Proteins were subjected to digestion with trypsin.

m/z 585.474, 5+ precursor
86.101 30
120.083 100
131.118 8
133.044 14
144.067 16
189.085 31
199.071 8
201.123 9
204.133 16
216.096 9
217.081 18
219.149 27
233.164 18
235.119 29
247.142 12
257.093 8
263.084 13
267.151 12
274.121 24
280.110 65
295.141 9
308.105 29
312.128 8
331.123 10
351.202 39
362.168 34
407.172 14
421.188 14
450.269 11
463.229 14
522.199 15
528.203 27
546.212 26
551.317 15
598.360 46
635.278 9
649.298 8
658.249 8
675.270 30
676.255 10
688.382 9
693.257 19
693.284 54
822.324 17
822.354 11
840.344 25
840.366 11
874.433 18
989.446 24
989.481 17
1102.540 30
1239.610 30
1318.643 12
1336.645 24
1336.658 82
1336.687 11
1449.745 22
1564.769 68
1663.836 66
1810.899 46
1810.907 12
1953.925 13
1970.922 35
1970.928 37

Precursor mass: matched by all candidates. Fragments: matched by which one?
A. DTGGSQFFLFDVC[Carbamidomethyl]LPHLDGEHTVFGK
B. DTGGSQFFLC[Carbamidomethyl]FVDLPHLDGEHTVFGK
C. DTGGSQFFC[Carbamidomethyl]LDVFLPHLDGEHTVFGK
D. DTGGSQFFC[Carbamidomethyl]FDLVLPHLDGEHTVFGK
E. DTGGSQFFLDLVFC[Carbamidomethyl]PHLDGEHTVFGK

Answer: B
Ion matches (b and y): 17 for A, 19 for B, 17 for C, 16 for D and 16 for E.

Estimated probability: 99%
Peak assignments:
204.133: y2 +GK
351.202: y3 +F
450.269: y4 +V
551.317: y5 +T
688.382: y6 +H
874.433: y8 +GE
1102.540: y10 +LD
1239.610: y11 +H
1336.658: y12 +P
1449.745: y13 +L
1564.769: y14 +D
1663.836: y15 +V
1810.907: y16 +F
1970.928: y17 +C[Carbamidomethyl]
217.081: b2 +DT
331.123: b4 +GG
546.212: b6 +SQ
693.284: b7 +F
840.344: b8 +F
1318.643: y12-H2O
1953.925: y17-NH3
199.071: b2-H2O
528.203: b6-H2O
675.270: b7-H2O
676.255: b7-NH3
189.085: a2
201.123: internal TV
216.096: internal SQ
219.149: internal FV-CO
235.119: internal PH
247.142: internal FV
267.151: internal FF-CO
274.121: internal LC[Carbamidomethyl]
280.110: internal C[Carbamidomethyl]F-CO
295.141: internal FF
308.105: internal C[Carbamidomethyl]F
362.168: internal FVD
407.172: internal C[Carbamidomethyl]FV
421.188: internal FLC[Carbamidomethyl]
463.229: internal DLPH
522.199: internal C[Carbamidomethyl]FVD
120.083: Imm-F